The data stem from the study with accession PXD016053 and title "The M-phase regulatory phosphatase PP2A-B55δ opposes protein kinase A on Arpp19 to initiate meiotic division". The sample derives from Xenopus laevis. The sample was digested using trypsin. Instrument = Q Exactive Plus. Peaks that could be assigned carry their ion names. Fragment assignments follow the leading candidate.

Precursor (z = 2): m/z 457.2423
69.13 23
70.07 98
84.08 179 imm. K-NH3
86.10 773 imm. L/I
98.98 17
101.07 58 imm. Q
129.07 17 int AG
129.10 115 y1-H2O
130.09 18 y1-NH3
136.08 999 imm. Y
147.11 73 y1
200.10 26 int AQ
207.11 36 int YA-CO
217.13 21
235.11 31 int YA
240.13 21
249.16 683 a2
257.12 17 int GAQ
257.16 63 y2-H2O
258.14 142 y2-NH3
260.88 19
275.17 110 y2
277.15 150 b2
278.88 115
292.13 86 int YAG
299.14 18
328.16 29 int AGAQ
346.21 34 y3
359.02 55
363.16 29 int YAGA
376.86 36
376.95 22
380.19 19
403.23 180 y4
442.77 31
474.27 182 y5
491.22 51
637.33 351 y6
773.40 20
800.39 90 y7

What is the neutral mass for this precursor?
912.470 Da, found by subtracting 1.00728 from the m/z and multiplying the difference by 2.

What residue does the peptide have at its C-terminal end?
Lysine, written K.

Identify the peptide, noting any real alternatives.
1. LYYAGAQK, probability 0.99